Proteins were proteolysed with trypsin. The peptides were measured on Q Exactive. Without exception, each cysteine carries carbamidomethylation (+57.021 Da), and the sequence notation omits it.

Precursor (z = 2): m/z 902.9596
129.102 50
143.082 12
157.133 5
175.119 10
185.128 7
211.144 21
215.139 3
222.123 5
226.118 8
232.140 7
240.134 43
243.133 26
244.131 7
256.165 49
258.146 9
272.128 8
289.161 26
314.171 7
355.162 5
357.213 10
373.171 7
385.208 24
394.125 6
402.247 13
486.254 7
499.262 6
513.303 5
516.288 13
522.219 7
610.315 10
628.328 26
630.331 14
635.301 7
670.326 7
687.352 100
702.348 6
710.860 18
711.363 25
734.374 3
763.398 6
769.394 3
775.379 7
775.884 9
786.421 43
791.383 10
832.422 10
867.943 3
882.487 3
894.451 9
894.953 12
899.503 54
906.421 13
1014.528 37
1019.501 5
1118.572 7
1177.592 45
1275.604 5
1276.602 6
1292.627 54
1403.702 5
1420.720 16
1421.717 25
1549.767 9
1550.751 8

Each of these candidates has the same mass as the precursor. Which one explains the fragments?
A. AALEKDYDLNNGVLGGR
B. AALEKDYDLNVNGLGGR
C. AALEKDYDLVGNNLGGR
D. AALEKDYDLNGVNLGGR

Candidate C.

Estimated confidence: very high, 99%
What each peak is:
| m/z | ion |
|---|---|
| 687.352 | y7 |
| 1292.627 | y12 |
| 899.503 | y9 |
| 256.165 | b3 |
| 1177.592 | y11 |
| 240.134 | internal EK-H2O |
| 786.421 | y8 |
| 1014.528 | y10 |
| 289.161 | y3 |
| 628.328 | b6 |
| 243.133 | internal LE |
| 711.363 | y13++ 13C |
| 1421.717 | y13 13C |
| 385.208 | b4 |
| 710.860 | y13++ |
| 1420.720 | y13 |
| 630.331 | y6 |
| 516.288 | y5 |
| 402.247 | y4 |
| 906.421 | b8 |
| 143.082 | b2 |
| 894.953 | precursor-NH3++ 13C |
| 357.213 | a4 |
| 791.383 | b7 |
| 175.119 | y1 |
| 610.315 | b6-H2O |
| 258.146 | internal EK |
| 1549.767 | y14 |
| 894.451 | precursor-NH3++ |
| 775.884 | y14++ 13C |
| 1550.751 | y14 13C |
| 185.128 | internal AL |
| 775.379 | y14++ |
| 1118.572 | b10 |
| 232.140 | y2 |
| 244.131 | internal KD |
| 314.171 | internal ALE |
| 373.171 | internal EKD |
| 522.219 | internal KDYD |
| 486.254 | internal LEKD |
| 670.326 | y7-NH3 |
| 394.125 | internal DYD |
| 763.398 | a7 |
| 702.348 | b13++ |
| 499.262 | y5-NH3 |
| 1276.602 | y12-NH3 13C |
| 355.162 | internal EKD-H2O |
| 513.303 | b5 |
| 1019.501 | b9 |
| 157.133 | internal AL-CO |
| 1275.604 | y12-NH3 |
| 215.139 | internal LE-CO |
| 769.394 | y8-NH3 |
| 882.487 | y9-NH3 |